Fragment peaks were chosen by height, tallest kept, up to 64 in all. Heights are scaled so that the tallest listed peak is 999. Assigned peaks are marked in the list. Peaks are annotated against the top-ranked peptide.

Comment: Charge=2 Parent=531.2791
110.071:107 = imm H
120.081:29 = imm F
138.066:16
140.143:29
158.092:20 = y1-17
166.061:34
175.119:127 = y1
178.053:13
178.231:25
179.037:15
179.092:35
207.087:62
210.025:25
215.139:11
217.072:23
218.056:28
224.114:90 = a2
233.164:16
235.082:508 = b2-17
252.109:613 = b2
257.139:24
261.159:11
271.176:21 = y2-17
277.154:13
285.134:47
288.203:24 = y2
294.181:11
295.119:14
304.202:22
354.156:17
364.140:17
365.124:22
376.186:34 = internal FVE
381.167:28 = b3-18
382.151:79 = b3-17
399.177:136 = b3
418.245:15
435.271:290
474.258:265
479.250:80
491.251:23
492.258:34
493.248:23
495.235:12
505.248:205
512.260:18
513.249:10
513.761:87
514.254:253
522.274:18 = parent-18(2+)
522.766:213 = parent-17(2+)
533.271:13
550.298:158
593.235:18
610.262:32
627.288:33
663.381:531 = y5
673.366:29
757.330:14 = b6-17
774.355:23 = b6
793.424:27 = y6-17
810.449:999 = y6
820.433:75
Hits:
  HNFFVEIR | 80%
  another sequence or form | 20%
Observed mass: 1060.544 Da

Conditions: The specimen is from Magallana hongkongensis. Conditions of this sample: material: larval shell; time: larva. Digest: trypsin. Tandem mass spectra were obtained on Orbitrap Fusion Lumos by means of HCD fragmentation.